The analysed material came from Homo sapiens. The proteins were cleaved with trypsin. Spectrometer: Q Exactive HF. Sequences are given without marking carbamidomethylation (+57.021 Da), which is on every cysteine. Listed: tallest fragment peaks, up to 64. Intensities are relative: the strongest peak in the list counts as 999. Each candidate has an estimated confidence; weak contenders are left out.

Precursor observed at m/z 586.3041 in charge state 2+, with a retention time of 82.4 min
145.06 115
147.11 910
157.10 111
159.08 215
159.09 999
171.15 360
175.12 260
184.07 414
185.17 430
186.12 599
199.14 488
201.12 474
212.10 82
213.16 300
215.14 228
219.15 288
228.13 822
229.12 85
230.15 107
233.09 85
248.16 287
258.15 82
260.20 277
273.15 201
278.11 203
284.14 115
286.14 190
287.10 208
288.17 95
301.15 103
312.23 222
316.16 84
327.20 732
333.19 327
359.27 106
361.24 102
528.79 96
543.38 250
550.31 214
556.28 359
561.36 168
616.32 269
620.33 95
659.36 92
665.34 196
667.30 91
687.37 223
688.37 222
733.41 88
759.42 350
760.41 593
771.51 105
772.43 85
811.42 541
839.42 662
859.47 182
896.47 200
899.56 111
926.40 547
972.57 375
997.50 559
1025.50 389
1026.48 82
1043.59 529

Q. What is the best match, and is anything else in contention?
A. DGNLRPWWK (confidence 0.99)

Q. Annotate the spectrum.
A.
145.06	a2+
147.11	y1+
159.09	Imm-W
287.10	b3+
316.16	y2-NH3+
333.19	y2+
528.79	y8++
556.28	b5+
616.32	y4+
772.43	y5+
811.42	a7+
839.42	b7+
997.50	a8+
1025.50	b8+

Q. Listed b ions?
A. b3, b5, b7 and b8.

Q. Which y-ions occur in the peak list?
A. y1, y2, y4, y5 and y8.